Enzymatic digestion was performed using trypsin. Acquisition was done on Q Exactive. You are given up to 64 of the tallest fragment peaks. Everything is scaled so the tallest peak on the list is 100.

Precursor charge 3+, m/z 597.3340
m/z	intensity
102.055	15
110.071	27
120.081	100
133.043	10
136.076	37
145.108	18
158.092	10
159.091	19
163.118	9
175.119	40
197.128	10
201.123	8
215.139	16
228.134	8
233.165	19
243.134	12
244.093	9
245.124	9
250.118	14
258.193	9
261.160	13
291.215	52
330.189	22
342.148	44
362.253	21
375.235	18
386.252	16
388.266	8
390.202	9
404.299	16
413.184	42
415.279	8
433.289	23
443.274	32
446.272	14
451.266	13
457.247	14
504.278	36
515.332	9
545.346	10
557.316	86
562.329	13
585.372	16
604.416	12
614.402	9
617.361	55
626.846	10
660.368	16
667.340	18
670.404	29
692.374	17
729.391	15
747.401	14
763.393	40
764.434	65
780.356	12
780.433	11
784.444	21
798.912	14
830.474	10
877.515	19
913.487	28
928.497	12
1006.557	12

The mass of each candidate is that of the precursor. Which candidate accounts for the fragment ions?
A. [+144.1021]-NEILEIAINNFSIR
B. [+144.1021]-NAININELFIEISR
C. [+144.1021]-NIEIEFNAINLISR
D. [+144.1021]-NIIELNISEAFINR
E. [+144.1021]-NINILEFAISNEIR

[+144.1021]-NAININELFIEISR, choice B.

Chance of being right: 99%
Annotated peaks:
* 102.055 = Imm-E
* 120.081 = Imm-F
* 145.108 = tag ion
* 158.092 = y1-NH3
* 175.119 = y1
* 201.123 = int. IS
* 215.139 = int. EL-CO
* 228.134 = int. IN
* 233.165 = int. LF-CO
* 243.134 = int. EL
* 244.093 = int. NE
* 245.124 = y2-NH3
* 261.160 = int. LF
* 330.189 = b2
* 375.235 = y3
* 390.202 = int. ELF
* 415.279 = a3
* 443.274 = b3
* 504.278 = y4
* 557.316 = b4
* 617.361 = y5
* 670.404 = b5
* 747.401 = y6-NH3
* 764.434 = y6
* 784.444 = b6
* 877.515 = y7
* 913.487 = b7
* 1006.557 = y8